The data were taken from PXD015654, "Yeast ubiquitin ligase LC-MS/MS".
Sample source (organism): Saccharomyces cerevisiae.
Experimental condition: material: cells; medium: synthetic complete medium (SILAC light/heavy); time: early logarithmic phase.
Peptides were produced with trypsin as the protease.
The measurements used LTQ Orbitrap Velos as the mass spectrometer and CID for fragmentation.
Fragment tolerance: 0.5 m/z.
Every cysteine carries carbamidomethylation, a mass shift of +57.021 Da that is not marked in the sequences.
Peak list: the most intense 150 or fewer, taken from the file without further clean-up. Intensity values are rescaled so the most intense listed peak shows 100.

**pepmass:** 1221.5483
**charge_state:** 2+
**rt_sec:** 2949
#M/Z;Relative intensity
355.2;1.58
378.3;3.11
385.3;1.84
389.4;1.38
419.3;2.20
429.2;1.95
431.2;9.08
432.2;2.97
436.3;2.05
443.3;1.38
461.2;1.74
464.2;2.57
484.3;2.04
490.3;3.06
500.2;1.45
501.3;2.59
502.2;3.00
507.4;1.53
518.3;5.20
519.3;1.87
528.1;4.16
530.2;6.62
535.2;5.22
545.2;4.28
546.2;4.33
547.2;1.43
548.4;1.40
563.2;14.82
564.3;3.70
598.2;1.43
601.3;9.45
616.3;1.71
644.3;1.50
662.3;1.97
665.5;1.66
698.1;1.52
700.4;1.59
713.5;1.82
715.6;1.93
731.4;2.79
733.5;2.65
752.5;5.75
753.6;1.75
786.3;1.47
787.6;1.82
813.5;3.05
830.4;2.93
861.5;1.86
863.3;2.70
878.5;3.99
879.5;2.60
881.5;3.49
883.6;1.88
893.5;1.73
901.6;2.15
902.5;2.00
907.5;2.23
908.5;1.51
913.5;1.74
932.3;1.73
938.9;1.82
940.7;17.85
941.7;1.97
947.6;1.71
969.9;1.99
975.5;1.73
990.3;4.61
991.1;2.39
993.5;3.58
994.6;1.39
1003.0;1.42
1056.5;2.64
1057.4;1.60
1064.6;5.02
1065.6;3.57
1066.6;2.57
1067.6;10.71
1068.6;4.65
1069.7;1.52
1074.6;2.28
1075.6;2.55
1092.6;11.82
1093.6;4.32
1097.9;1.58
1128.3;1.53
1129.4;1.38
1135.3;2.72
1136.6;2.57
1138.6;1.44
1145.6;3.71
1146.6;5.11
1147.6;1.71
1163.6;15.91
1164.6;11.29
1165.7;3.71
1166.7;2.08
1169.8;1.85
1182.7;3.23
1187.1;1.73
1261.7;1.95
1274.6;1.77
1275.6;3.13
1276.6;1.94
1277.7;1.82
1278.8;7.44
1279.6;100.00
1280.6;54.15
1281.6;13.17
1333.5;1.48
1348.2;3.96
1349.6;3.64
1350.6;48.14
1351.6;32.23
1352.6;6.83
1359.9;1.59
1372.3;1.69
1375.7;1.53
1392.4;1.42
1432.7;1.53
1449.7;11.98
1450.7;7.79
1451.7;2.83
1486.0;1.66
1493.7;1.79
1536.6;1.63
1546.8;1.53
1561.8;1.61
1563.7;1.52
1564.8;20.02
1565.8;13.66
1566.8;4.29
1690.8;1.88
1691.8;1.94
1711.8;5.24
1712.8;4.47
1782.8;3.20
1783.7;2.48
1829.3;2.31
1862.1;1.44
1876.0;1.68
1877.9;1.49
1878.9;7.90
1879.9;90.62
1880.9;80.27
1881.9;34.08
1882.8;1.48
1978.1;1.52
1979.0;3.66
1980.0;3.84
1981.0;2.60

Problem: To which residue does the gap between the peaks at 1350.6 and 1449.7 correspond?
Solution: The gap comes to 99.1. The residue that fits is valine (V), residue mass 99.1.

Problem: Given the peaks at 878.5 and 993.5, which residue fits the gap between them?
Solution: A difference of 115.0 is observed; it matches aspartate (D), residue mass 115.0.

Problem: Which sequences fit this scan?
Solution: GQDYVPAFDVAPDWESYDYAK[Label:13C(6)], almost certain

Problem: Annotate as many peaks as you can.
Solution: [(502.2, "y4"), (752.5, "y6"), (881.5, "y7"), (1067.6, "y8"), (1279.6, "y10"), (1350.6, "y11"), (1449.7, "y12"), (1564.8, "y13"), (1711.8, "y14"), (1782.8, "y15"), (1879.9, "y16"), (940.7, "y16++"), (1979.0, "y17"), (464.2, "b4"), (563.2, "b5"), (731.4, "b7"), (878.5, "b8"), (993.5, "b9"), (1092.6, "b10"), (1163.6, "b11"), (484.3, "y4-H2O"), (546.2, "b5-NH3"), (1074.6, "b10-H2O"), (1075.6, "b10-NH3"), (1145.6, "b11-H2O"), (1146.6, "b11-NH3"), (436.3, "a4"), (1064.6, "a10"), (547.2, "b5-NH3 13C"), (564.3, "b5 13C"), (753.6, "y6 13C"), (879.5, "b8 13C"), (994.6, "b9 13C"), (1068.6, "y8 13C"), (1093.6, "b10 13C"), (1147.6, "b11-NH3 13C"), (1164.6, "b11 13C"), (1280.6, "y10 13C"), (1351.6, "y11 13C"), (1450.7, "y12 13C"), (1565.8, "y13 13C"), (1712.8, "y14 13C"), (1783.7, "y15 13C"), (1880.9, "y16 13C"), (1980.0, "y17 13C")]